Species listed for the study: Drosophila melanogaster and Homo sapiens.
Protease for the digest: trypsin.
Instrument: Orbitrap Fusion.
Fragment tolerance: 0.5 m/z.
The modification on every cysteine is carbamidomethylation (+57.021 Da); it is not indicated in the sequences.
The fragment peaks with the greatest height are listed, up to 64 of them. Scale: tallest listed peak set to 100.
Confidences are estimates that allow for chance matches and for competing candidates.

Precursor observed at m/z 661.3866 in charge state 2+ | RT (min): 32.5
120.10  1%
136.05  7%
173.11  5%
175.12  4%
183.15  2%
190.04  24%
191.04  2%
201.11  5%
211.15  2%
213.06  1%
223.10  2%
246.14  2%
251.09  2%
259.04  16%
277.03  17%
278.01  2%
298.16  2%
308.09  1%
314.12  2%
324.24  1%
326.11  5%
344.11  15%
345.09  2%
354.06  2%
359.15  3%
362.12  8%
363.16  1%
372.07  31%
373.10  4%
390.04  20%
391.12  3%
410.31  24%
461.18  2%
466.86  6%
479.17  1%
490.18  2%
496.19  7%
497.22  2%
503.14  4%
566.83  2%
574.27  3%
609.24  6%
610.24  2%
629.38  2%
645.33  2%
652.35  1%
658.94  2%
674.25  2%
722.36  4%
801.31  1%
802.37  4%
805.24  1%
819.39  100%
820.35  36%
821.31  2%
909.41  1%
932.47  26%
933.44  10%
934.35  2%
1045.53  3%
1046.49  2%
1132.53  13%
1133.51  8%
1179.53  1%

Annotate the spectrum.
  175.12 y1 +R
  359.15 y3 +LA
  496.19 y4 +H
  609.24 y5 +L
  722.36 y6 +L
  819.39 y7 +P
  410.31 y7^2
  932.47 y8 +I
  466.86 y8^2
  1045.53 y9 +I
  1132.53 y10 +S
  190.04 b1 +(ac)-M(ox)
  277.03 b2 +S
  390.04 b3 +I
  503.14 b4 +I
  574.27 b10^2
  802.37 y7-NH3
  259.04 b2-H2O
  372.07 b3-H2O
  362.12 a3
  373.10 b3-H2O M+1
  391.12 b3 M+1
  497.22 y4 M+1
  610.24 y5 M+1
  820.35 y7 M+1
  933.44 y8 M+1
  1046.49 y9 M+1
  1133.51 y10 M+1

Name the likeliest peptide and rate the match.
* (ac)-M(ox)SIIPLLHLAR (prob. 99%)

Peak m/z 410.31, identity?
The peak at m/z 410.31 is assigned to y7^2, which represents the last 7 residues (PLLHLAR), charge 2+.

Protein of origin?
Heat shock protein 27 (Hsp27, P02518, Drosophila melanogaster), residues 1 to 11.